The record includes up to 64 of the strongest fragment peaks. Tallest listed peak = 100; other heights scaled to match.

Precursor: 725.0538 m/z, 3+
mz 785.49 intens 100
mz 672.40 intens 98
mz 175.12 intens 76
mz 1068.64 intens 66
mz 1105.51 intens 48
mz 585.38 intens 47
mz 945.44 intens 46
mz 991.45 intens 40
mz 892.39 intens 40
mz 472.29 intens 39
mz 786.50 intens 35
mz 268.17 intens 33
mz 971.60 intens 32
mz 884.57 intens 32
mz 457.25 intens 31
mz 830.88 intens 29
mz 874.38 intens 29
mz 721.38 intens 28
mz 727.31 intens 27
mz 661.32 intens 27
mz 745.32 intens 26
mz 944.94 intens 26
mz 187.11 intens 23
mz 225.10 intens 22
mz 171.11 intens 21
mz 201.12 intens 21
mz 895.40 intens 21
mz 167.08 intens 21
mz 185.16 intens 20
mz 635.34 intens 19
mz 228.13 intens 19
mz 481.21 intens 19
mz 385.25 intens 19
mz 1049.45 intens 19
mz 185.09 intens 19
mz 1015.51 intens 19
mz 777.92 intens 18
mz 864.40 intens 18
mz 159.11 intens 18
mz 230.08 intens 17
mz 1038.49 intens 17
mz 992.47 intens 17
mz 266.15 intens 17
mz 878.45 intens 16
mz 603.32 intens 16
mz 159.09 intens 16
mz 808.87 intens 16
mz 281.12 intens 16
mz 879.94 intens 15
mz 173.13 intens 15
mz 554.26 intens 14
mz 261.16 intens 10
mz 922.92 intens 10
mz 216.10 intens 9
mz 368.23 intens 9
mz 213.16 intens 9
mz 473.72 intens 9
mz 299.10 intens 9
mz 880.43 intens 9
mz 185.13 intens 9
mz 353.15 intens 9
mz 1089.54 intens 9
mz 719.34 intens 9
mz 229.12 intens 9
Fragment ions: 175.12 -> y(1) +R | 385.25 -> y(3) +PI | 472.29 -> y(4) +S | 585.38 -> y(5) +L | 672.40 -> y(6) +S | 785.49 -> y(7) +L | 884.57 -> y(8) +V | 971.60 -> y(9) +S | 1068.64 -> y(10) +P | 225.10 -> b(2) +SH | 353.15 -> b(3) +Q | 481.21 -> b(4) +Q | 745.32 -> b(6) +YT | 892.39 -> b(7) +F | 991.45 -> b(8) +V | 1105.51 -> b(9) +N | 368.23 -> y(3)-17 | 228.13 -> y(4)-17^2 | 727.31 -> b(6)-18 | 874.38 -> b(7)-18 | 864.40 -> a(7) | 159.11 -> SV-28 internal | 167.08 -> PS-18 internal | 173.13 -> LS-28 internal | 185.09 -> PS internal | 185.16 -> VL-28 internal | 187.11 -> SV internal | 201.12 -> LS internal | 213.16 -> VL internal
First choice: SHQQYTFVNPSVLSLSPIR (0.99)
Modified residues: none; Elemental formula: C98H153N27O29; Mass error: +3.1 ppm; Intensity explained: 60%; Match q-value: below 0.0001

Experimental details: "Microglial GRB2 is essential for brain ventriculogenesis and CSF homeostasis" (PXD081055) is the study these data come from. Derived from Mus musculus. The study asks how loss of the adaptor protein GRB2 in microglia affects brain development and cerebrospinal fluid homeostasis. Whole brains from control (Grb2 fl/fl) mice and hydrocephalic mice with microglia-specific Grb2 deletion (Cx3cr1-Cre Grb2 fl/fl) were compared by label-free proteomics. Whole brain lysed in RIPA, reduced, alkylated, chloroform/methanol precipitated, LysC/trypsin digested, C18 desalted; nanoLC (nanoACQUITY C18, 180 min gradient) on Q Exactive Plus, data-dependent top-20 HCD, label-free quantification. Sample details: material: whole brain; genotype: wild type (Grb2 fl/fl control). Digested with trypsin. Data were collected with HCD fragmentation on Q Exactive Plus.